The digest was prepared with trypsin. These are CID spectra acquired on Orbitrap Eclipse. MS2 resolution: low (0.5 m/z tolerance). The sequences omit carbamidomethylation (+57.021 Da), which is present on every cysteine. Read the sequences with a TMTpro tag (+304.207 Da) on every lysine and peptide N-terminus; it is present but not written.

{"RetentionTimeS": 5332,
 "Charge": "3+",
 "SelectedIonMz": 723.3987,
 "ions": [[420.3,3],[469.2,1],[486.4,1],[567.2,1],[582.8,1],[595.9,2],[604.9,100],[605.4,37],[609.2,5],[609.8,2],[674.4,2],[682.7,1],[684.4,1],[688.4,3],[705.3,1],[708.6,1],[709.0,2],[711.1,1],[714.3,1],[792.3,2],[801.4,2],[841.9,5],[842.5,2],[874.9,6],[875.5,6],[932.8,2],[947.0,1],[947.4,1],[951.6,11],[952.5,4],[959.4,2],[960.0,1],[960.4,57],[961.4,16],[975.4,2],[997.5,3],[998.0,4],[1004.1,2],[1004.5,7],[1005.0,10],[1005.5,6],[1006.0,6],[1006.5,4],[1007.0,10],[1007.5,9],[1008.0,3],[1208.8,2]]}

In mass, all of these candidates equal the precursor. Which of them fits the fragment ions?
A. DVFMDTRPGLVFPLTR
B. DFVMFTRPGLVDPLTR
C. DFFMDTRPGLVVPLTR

(C)

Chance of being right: 99%
Annotated peaks: [(951.6, "y9"), (604.9, "y11++"), (874.9, "y15++"), (420.3, "b1"), (960.4, "b5"), (609.2, "b7++"), (841.9, "b12++"), (997.5, "b15++"), (952.5, "y9 iso1"), (961.4, "b5 iso1")]